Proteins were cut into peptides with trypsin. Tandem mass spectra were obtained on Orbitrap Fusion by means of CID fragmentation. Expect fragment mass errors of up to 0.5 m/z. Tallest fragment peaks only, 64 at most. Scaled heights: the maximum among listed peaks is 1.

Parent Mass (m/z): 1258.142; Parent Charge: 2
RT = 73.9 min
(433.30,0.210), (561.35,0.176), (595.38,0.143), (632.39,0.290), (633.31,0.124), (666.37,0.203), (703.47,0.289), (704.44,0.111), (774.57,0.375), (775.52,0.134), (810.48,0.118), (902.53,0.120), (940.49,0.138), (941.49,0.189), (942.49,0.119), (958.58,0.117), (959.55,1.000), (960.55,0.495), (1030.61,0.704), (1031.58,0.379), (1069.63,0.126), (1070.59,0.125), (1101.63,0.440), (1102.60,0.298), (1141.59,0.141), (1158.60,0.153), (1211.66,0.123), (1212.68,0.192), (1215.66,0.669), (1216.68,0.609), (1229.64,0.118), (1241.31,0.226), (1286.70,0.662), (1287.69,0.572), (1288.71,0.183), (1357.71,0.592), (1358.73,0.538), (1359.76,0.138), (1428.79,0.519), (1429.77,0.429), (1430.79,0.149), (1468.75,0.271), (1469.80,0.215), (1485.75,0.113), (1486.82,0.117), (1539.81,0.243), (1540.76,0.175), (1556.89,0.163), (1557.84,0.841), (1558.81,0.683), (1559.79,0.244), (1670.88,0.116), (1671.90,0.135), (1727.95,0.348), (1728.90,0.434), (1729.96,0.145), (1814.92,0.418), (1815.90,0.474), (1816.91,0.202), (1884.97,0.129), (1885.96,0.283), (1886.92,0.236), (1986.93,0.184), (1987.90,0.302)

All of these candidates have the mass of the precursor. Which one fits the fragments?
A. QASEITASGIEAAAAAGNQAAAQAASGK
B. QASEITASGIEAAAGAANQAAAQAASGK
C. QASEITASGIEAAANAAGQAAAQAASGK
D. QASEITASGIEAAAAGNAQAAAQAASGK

Answer: C

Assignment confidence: 99%
Peaks accounted for:
433.30,y5
561.35,y6
632.39,y7
633.31,y7 iso1
703.47,y8
704.44,y8 iso1
774.57,y9
775.52,y9 iso1
902.53,y10
940.49,b10-H2O
941.49,b10-NH3 or y11-H2O
958.58,b10
959.55,y11
960.55,y11 iso1
1030.61,y12
1031.58,y12 iso1
1069.63,b11-H2O
1101.63,y13
1102.60,y13 iso1
1141.59,b12-NH3
1158.60,b12
1211.66,b13-H2O
1212.68,b13-NH3
1215.66,y14
1216.68,y14 iso1
1229.64,b13
1286.70,y15
1287.69,y15 iso1
1357.71,y16
1358.73,y16 iso1
1428.79,y17
1429.77,y17 iso1
1468.75,b16-NH3
1469.80,b16-NH3 iso1
1485.75,b16
1486.82,b16 iso1
1539.81,b17-NH3 or y18-H2O
1556.89,b17
1557.84,y18
1558.81,y18 iso1
1670.88,y19
1671.90,y19 iso1
1727.95,y20
1728.90,y20 iso1
1814.92,y21
1815.90,y21 iso1
1885.96,y22
1886.92,y22 iso1
1986.93,y23